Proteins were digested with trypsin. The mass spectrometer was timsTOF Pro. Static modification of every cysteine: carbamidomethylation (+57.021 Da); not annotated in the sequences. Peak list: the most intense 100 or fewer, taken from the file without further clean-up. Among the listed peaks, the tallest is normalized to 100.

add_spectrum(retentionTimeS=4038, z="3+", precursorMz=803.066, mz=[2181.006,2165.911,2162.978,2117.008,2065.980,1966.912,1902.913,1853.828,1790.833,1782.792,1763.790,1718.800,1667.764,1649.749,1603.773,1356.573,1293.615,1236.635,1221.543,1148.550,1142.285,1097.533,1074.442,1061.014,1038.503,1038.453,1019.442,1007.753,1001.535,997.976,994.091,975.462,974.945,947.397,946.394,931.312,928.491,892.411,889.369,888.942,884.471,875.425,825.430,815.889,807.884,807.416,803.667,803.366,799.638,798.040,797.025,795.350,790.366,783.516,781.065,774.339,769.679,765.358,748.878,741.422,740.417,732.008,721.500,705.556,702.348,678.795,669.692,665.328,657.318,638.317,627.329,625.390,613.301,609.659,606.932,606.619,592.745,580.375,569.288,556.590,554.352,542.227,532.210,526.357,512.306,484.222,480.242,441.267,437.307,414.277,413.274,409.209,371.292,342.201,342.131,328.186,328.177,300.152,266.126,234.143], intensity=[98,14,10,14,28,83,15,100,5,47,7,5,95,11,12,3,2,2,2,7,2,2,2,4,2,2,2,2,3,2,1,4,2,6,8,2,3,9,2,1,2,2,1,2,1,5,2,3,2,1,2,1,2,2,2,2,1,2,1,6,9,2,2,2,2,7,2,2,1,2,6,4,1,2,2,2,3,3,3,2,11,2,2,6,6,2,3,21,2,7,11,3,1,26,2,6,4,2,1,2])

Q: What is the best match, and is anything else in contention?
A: ILDVLADPTIATTHGDYTTM[+15.9949]SR
Conf.: 99%

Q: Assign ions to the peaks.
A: 774.339 is y6+, 889.369 is y7+, 946.394 is y8+, 542.227 is y9++, 1356.573 is y12+, 678.795 is y12++, 1667.764 is y15+, 1782.792 is y16+, 1853.828 is y17+, 1966.912 is y18+, 2065.980 is y19+, 2181.006 is y20+, 342.201 is b3+, 441.267 is b4+, 554.352 is b5+, 625.390 is b6+, 740.417 is b7+, 1221.543 is y11-CH4SO+, 1603.773 is y15-CH4SO+, 1649.749 is y15-H2O+, 1718.800 is y16-CH4SO+, 1902.913 is y18-CH4SO+, 974.945 is y18-H2O++, 2117.008 is y20-CH4SO+, 2162.978 is y20-H2O+, 413.274 is a4+, 526.357 is a5+, 300.152 is internal LAD, 328.186 is internal LDV, 741.422 is b7+ 13C, 947.397 is y8+ 13C